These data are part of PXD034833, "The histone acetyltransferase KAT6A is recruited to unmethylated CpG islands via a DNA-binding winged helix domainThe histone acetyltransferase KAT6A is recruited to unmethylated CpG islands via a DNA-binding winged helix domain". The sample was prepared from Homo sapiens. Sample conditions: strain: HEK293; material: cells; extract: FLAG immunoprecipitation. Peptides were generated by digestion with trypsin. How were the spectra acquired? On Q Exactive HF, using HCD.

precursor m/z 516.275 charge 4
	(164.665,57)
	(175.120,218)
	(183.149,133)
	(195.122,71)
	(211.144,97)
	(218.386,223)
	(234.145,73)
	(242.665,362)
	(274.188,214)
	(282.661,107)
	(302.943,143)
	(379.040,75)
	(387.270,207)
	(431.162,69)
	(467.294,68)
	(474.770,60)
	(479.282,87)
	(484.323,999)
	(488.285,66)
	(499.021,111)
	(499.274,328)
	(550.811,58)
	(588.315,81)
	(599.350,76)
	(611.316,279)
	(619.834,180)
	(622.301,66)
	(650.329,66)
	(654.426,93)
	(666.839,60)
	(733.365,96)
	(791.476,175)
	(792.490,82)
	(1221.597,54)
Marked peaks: y1 +R 175.120 | y2 +V 274.188 | y3 +L 387.270 | y4 +P 484.323 | y4^2 242.665 | y5 +D 599.350 | b7 791.476 | b9^2 +PS 488.285 | b11^2 +MD 611.316 | y4-NH3 467.294 | b2-NH3 211.144 | b9-H2O^2 479.282 | b12-NH3^2 666.839 | PSMD internal 431.162
Matches:
#1 KVDLVVHPSMDQNDPLVR	very high, 99%
Chemical formula: C89H148N26O28S | Share of listed intensity explained: 58% | Backbone bonds with an ion: 8 of 17 | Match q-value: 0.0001 | Measured neutral mass: 2061.071 Da | Order not fixed by the main ion series: K1-H7, P8-S9, M10-D11, Q12-N13